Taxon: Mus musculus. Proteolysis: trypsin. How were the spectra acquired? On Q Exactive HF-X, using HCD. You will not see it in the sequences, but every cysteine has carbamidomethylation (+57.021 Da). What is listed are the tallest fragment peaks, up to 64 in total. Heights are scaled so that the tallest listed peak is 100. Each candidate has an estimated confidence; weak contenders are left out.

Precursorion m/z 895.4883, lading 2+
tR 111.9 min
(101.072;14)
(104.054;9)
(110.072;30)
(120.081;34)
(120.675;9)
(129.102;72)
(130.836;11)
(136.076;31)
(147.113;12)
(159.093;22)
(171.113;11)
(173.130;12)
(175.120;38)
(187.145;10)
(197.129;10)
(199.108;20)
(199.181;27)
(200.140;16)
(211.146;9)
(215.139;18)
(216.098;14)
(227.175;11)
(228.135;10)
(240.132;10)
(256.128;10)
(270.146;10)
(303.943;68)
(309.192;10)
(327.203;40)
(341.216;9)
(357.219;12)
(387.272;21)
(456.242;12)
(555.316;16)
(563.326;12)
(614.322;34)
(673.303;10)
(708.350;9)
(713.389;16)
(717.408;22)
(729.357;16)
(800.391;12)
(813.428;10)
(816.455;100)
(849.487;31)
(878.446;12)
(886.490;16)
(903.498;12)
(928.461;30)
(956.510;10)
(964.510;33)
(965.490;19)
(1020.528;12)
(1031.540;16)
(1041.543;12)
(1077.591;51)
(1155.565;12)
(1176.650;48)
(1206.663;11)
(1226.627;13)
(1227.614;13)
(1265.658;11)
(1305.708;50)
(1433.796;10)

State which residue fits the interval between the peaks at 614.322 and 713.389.
Here the gap is 99.067, a match for valine (V) with its residue mass of 99.068.

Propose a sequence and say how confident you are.
SAPTKEVLDSFLDLVR
How sure: 99%

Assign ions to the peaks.
immonium F at 120.081, y1 at 175.120, a3 at 228.135, b3 at 256.128, int APT at 270.146, int PTK-H2O at 309.192, int PTK at 327.203, y3 at 387.272, int PTKE at 456.242, int PTKEV at 555.316, b6 at 614.322, b7 at 713.389, y12++ at 717.408, y14++ at 816.455, y7 at 849.487, precursor-H2O++ at 886.490, y8 at 964.510, y9 at 1077.591, y10 at 1176.650, y11 at 1305.708, y12 at 1433.796

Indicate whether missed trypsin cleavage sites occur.
1: after K5.